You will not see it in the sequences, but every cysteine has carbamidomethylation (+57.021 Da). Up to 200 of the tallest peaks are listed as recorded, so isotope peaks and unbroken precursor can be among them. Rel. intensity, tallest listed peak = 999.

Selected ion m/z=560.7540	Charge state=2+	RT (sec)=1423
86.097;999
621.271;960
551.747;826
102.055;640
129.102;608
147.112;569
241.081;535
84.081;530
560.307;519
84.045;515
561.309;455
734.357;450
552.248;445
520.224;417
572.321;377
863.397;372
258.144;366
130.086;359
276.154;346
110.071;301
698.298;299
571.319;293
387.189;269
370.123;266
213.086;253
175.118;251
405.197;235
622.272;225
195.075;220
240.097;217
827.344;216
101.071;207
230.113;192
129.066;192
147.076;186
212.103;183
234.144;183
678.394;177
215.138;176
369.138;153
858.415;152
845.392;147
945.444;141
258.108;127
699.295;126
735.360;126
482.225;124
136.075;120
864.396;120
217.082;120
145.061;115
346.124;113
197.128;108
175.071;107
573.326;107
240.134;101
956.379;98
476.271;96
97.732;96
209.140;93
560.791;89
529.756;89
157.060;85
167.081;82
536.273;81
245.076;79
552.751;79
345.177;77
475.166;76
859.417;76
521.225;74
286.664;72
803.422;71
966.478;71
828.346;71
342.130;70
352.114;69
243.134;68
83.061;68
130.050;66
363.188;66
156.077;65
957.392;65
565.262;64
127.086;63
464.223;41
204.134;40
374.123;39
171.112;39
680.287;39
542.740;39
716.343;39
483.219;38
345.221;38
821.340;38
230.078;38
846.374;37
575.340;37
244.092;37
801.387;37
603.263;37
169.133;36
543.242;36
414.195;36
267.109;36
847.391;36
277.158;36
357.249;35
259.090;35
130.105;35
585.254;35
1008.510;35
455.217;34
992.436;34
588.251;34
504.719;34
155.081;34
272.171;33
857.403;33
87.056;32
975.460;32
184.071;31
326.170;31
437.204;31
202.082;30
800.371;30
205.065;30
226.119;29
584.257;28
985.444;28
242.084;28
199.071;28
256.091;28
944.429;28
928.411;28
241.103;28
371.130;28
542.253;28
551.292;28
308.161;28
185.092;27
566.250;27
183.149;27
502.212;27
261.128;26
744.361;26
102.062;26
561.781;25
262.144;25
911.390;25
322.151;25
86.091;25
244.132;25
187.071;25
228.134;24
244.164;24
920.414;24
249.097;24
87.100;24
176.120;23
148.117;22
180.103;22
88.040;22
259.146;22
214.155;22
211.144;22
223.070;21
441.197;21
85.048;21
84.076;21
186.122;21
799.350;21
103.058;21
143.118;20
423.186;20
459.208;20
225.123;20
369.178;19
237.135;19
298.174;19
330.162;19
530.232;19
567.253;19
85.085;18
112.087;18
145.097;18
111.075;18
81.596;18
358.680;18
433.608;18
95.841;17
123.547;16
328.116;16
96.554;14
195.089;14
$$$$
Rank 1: QEELTDEEK [high]
Mods: none
Theoretical neutral mass: 1119.4932 Da
Matched intensity: 62%
Bonds covered: 8 of 8
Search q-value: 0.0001
From protein: Rabphilin-3A (Rph3a, P47708)
Residues: 43-51
Taxon: Mus musculus
Stretches of unproven order: none
Explained peaks: 147.112 y(1) +K | 276.154 y(2) +E | 405.197 y(3) +E | 520.224 y(4) +D | 621.271 y(5) +T | 734.357 y(6) +L | 863.397 y(7) +E | 992.436 y(8) +E | 258.108 b(2) +QE | 129.102 y(1)-H2O | 130.086 y(1)-NH3 | 258.144 y(2)-H2O | 387.189 y(3)-H2O | 502.212 y(4)-H2O | 603.263 y(5)-H2O | 716.343 y(6)-H2O | 358.680 y(6)-H2O^2 | 845.392 y(7)-H2O | 846.374 y(7)-NH3 | 240.097 b(2)-H2O | 241.081 b(2)-NH3 | 369.138 b(3)-H2O | 370.123 b(3)-NH3 | 482.225 b(4)-H2O | 584.257 b(5)-NH3 | 698.298 b(6)-H2O | 827.344 b(7)-H2O | 956.379 b(8)-H2O | 101.071 a(1) | 230.113 a(2) | 551.747 prec-H2O^2 | 197.128 int(LT-H2O) | 199.071 int(TD-H2O) | 215.138 int(LT) | 217.082 int(TD) | 225.123 int(EL-H2O) | 243.134 int(EL) | 245.076 int(DE) | 259.090 int(EE) | 330.162 int(LTD) | 346.124 int(TDE) | 459.208 int(ELTD) | 475.166 int(TDEE) | 84.045 imm(E-H2O) | 84.081 imm(K-NH3) | 86.097 imm(L/I) | 88.040 imm(D) | 102.055 imm(E) | 85.048 imm(E-H2O) iso1 | 85.085 imm(K-NH3) iso1 | 87.100 imm(L/I) iso1 | 103.058 imm(E) iso1 | 130.105 y(1)-H2O iso1 | 148.117 y(1) iso1 | 241.103 b(2)-H2O iso1 | 242.084 b(2)-NH3 iso1 | 259.146 y(2)-H2O iso1 | 277.158 y(2) iso1 | 371.130 b(3)-NH3 iso1 | 521.225 y(4) iso1 | 552.248 prec-H2O^2 iso1 | 552.751 prec-H2O^2 iso2 | 622.272 y(5) iso1 | 699.295 b(6)-H2O iso1 | 735.360 y(6) iso1 | 828.346 b(7)-H2O iso1 | 864.396 y(7) iso1

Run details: The specimen is from Mus musculus. Protein digestion was performed with trypsin. Fragmentation: HCD; instrument: Q Exactive Plus.